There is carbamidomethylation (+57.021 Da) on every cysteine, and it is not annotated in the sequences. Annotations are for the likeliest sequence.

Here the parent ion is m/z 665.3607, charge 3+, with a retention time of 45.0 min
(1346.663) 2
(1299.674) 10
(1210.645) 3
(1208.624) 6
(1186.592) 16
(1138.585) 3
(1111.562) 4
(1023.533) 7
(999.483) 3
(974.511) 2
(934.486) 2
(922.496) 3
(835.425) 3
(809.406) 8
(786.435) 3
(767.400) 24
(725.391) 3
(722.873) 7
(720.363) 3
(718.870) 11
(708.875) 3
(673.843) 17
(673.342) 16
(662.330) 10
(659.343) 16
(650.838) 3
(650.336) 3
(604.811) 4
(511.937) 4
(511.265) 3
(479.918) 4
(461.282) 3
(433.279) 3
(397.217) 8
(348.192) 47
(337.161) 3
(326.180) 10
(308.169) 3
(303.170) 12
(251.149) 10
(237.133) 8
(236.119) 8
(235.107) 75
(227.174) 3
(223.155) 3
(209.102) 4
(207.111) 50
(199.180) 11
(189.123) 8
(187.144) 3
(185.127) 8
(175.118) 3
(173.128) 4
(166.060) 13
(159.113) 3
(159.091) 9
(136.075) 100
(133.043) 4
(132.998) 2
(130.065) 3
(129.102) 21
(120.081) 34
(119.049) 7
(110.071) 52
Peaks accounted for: y2 189.123; y3 326.180; y4 397.217; y6 662.330; y7 809.406; y8 922.496; y9 1023.533; y10 1186.592; y11 1299.674; y11^2 650.336; y12^2 718.870; y13^2 767.400; b2 235.107; b3 348.192; b4 461.282; y3-H2O 308.169; a2 207.111; a4 433.279; parent-H2O^3 659.343; int AL 185.127; int LL-CO 199.180; int AH 209.102; int HL-CO 223.155; int LL 227.174; int HV 237.133; int HL 251.149; int HQA 337.161; int PHLY 511.265; int PHLYTL 725.391; H immonium 110.071; F immonium 120.081; Y immonium 136.075; y11^2 M+1 650.838
Hits: {"YALLPHLYTLFHQAHVA": "very high"}
Monoisotopic mass: 1993.0574 Da
Error: +1.4 ppm
Source protein: Lysosomal alpha-glucosidase (GAA, P10253)
Position in protein: 703-719

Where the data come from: The sample was taken from Homo sapiens. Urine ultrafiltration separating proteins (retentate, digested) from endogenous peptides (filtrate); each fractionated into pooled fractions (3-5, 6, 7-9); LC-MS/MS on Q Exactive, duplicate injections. Sample details: material: urine; clinical group: healthy; extract: protein fraction (ultrafiltration retentate, digested); fraction: fraction 7-9; method: LC-MS/MS, Q Exactive. The experiment used HCD for fragmentation.